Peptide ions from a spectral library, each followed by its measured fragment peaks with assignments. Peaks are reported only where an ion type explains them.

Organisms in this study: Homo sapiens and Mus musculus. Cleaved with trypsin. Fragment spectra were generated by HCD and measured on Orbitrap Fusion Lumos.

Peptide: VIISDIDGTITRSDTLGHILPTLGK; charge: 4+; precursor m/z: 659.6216
147.113 2 y1
185.165 59 a2
201.124 7 y4-NH3(2+)
204.134 6 y2
213.160 33 b2
298.140 3 internal ISD-H2O
316.151 9 internal ISD
317.219 2 y3
326.244 3 b3
401.240 3 y4-NH3
429.235 2 internal IISD
431.178 2 internal SDID
439.777 6 y8(2+)
468.288 4 y9(2+)
515.320 13 y5
575.354 5 y11(2+)
627.358 6 y18(3+)
628.404 10 y6
665.701 5 y19(3+)
703.396 9 y20(3+)
741.488 8 y7
741.738 12 y21(3+)
770.749 48 y22(3+)
804.958 2 y15(2+)
808.444 60 y23(3+)
808.778 100 y23(3+) isotope
846.138 3 y24(3+)
846.472 6 y24(3+) isotope
861.499 3 y16(2+)
878.546 2 y8
912.023 2 y17(2+)
935.568 5 y9
940.534 15 y18(2+)
989.536 3 y19-NH3(2+)
998.047 25 y19(2+)
1112.102 9 y21(2+)
1146.614 2 y22-H2O(2+)
1155.619 16 y22(2+)
Probability correct: 0.99